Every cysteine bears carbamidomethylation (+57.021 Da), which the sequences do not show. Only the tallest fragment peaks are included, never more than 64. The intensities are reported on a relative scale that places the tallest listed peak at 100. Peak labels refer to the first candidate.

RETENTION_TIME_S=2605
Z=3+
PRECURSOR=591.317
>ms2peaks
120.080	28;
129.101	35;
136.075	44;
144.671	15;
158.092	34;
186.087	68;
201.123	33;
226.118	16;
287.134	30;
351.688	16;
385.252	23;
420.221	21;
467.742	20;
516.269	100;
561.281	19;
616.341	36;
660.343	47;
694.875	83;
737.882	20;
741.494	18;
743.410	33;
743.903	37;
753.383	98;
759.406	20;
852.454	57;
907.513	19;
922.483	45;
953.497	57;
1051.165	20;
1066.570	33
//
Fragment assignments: 136.075: immonium Y, 158.092: a_2, 186.087: b_2, 201.123: int. TV, 226.118: int. PQ, 287.134: b_3, 420.221: int. PPPQ, 694.875: y_12²⁺, 743.410: y_13²⁺, 753.383: y_6, 852.454: y_7, 953.497: y_8, 1066.570: y_9
Shortlist:
1) NATPPPQLTVYNSLTR, strong, 90%
Modifications: none; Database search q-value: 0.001; Species: Caenorhabditis elegans; Residues whose order the peaks leave open: N1-A2, P5-Q7, Y11-R16

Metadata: The sample material stems from Caenorhabditis elegans. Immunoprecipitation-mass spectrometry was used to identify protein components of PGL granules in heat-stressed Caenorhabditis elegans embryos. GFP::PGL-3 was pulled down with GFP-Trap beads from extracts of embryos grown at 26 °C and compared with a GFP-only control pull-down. Digest: trypsin. Acquisition details: instrument Orbitrap Exploris 480, fragmentation HCD.